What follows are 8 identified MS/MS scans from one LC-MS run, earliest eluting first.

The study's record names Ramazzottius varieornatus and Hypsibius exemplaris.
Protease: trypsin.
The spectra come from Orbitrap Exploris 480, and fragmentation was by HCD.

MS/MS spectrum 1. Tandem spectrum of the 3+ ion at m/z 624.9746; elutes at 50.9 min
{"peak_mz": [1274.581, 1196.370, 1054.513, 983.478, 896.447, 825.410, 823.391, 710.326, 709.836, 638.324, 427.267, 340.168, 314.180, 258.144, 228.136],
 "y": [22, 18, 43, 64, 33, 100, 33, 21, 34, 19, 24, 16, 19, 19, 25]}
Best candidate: AGVGGIGSGYASAPHDTVEK (90%)
Calculated mass: 1871.9014 Da | Precursor error: +0.3 ppm
Ion assignments: 825.410 -> y7 | 983.478 -> y9 | 1054.513 -> y10 | 709.836 -> y14^2 | 823.391 -> y17^2 | 896.447 -> y8 | 228.136 -> b3 | 1274.581 -> y12 | 638.324 -> b9-H2O | 258.144 -> y2-H2O

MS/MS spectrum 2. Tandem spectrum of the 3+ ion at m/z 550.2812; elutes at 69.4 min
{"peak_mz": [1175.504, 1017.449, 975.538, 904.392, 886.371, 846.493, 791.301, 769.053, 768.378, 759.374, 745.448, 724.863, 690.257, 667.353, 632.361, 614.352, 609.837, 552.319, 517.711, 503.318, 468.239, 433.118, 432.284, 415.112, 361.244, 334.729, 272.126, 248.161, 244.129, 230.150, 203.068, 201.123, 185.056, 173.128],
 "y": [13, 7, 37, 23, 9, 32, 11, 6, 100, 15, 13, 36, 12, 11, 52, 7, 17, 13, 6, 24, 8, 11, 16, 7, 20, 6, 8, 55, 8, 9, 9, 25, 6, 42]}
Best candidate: LSDDDKETIEAALTK (99%)
Calculated mass: 1647.8203 Da | Precursor error: +0.9 ppm
Ion assignments: 768.378 -> y14^2 | 248.161 -> y2 | 632.361 -> y6 | 173.128 -> a2 | 975.538 -> y9 | 724.863 -> y13^2 | 846.493 -> y8 | 201.123 -> b2 | 503.318 -> y5 | 904.392 -> b8 | 361.244 -> y3 | 609.837 -> y11^2 | 432.284 -> y4 | 759.374 -> y14-H2O^2 | 745.448 -> y7 | 552.319 -> y10^2 | 433.118 -> internal SDDD | 667.353 -> y12^2 | 886.371 -> b8-H2O | 203.068 -> internal SD | 230.150 -> y2-H2O | 244.129 -> internal DK | 272.126 -> internal EAA | 614.352 -> y6-H2O | 185.056 -> internal SD-H2O

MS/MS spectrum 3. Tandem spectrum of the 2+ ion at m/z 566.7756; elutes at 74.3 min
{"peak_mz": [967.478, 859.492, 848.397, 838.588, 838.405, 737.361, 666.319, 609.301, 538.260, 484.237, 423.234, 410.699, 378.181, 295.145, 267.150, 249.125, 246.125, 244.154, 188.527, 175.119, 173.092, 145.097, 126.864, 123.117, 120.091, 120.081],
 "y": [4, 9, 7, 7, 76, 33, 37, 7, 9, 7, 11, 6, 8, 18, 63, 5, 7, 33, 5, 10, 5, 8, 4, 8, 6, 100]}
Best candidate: FFTAGADTFR (99%)
Calculated mass: 1131.5349 Da | Precursor error: +1.5 ppm
Ion assignments: 120.081 -> Imm-F | 838.405 -> y8 | 267.150 -> a2 | 666.319 -> y6 | 737.361 -> y7 | 295.145 -> b2 | 423.234 -> y3 | 175.119 -> y1 | 538.260 -> y4 | 378.181 -> b3-H2O | 145.097 -> internal TA-CO | 609.301 -> y5 | 484.237 -> y9-H2O^2 | 410.699 -> y8-H2O^2 | 173.092 -> internal TA | 249.125 -> internal FT

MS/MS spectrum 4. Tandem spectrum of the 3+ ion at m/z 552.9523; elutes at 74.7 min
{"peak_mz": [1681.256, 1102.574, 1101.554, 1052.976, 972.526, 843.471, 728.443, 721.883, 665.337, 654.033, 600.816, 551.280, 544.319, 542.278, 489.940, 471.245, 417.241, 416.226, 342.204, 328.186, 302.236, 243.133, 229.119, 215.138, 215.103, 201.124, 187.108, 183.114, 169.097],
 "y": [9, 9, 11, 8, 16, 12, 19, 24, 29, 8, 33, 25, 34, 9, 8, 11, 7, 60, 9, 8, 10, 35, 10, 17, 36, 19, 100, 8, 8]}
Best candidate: DVLEVEEDAIKPGSR (99%)
Calculated mass: 1655.8366 Da | Precursor error: -0.9 ppm
Ion assignments: 187.108 -> a2 | 416.226 -> y4 | 215.103 -> b2 | 243.133 -> internal LE | 544.319 -> y5 | 600.816 -> y11^2 | 665.337 -> y12^2 | 551.280 -> y10^2 | 721.883 -> y13^2 | 728.443 -> y7 | 201.124 -> internal EV-CO | 215.138 -> internal LE-CO | 843.471 -> y8 | 1101.554 -> y10 | 471.245 -> internal LEVE | 229.119 -> internal EV | 342.204 -> internal VLE | 542.278 -> y10-H2O^2 | 328.186 -> b3

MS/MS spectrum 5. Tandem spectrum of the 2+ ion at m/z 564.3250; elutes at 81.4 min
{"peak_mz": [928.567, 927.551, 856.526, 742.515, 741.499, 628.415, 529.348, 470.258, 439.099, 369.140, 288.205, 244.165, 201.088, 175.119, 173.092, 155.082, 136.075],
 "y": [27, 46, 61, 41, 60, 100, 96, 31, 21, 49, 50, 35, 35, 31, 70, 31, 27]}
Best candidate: EAADLVQIIR (99%)
Calculated mass: 1126.6346 Da | Precursor error: +0.7 ppm
Ion assignments: 628.415 -> y5 | 529.348 -> y4 | 173.092 -> a2 | 856.526 -> y7 | 741.499 -> y6 | 288.205 -> y2 | 369.140 -> b4-H2O | 201.088 -> b2 | 175.119 -> y1

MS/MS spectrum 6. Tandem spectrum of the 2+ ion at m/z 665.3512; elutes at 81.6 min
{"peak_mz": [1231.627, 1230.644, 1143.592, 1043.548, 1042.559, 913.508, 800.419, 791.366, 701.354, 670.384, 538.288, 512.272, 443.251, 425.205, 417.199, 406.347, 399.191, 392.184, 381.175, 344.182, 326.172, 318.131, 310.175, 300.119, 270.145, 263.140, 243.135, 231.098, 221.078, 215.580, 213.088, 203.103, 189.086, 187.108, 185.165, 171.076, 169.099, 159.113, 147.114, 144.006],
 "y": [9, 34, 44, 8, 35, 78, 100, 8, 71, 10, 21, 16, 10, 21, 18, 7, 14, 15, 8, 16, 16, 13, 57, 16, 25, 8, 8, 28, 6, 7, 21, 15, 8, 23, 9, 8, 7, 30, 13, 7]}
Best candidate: VSTEIVYLDYK (99%)
Calculated mass: 1328.6864 Da | Precursor error: +1.1 ppm
Ion assignments: 800.419 -> y6 | 913.508 -> y7 | 701.354 -> y5 | 310.175 -> y2 | 1143.592 -> y9 | 1042.559 -> y8 | 1230.644 -> y10 | 159.113 -> a2 | 231.098 -> internal TE | 270.145 -> b3-H2O | 187.108 -> b2 | 538.288 -> y4 | 425.205 -> y3 | 213.088 -> internal TE-H2O | 417.199 -> b4 | 512.272 -> b5-H2O | 326.172 -> internal TEI-H2O | 344.182 -> internal TEI | 300.119 -> internal STE-H2O | 392.184 -> internal YLD | 203.103 -> internal TE-CO | 399.191 -> b4-H2O | 147.114 -> y1 | 318.131 -> internal STE | 443.251 -> internal TEIV | 263.140 -> internal VY | 189.086 -> internal ST | 243.135 -> internal EI | 171.076 -> internal ST-H2O | 169.099 -> b2-H2O

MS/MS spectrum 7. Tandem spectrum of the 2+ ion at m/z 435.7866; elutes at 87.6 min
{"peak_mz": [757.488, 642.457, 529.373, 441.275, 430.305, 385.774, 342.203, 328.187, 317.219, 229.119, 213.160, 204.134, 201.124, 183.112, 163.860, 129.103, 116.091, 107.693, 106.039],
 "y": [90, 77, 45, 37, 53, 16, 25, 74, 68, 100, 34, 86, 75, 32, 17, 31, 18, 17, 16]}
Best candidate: IDLVILGK (99%)
Calculated mass: 869.5586 Da | Precursor error: +0.0 ppm
Ion assignments: 229.119 -> b2 | 757.488 -> y7 | 204.134 -> y2 | 642.457 -> y6 | 201.124 -> a2 | 328.187 -> internal DLV | 317.219 -> y3 | 430.305 -> y4 | 529.373 -> y5 | 441.275 -> b4 | 213.160 -> internal LV | 129.103 -> y1-H2O | 342.203 -> b3

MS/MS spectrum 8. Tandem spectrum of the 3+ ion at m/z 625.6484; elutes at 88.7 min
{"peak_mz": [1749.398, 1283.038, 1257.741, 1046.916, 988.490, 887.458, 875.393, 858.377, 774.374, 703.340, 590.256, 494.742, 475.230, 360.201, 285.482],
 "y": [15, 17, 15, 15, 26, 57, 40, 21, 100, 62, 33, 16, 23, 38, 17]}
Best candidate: QLAM[Oxidation]GSDGVILALDDQGR (90%)
Calculated mass: 1873.9204 Da | Precursor error: +1.6 ppm
Ion assignments: 774.374 -> y7 | 703.340 -> y6 | 887.458 -> y8 | 875.393 -> b9 | 360.201 -> y3 | 590.256 -> y5 | 988.490 -> b10 | 475.230 -> y4 | 858.377 -> b9-NH3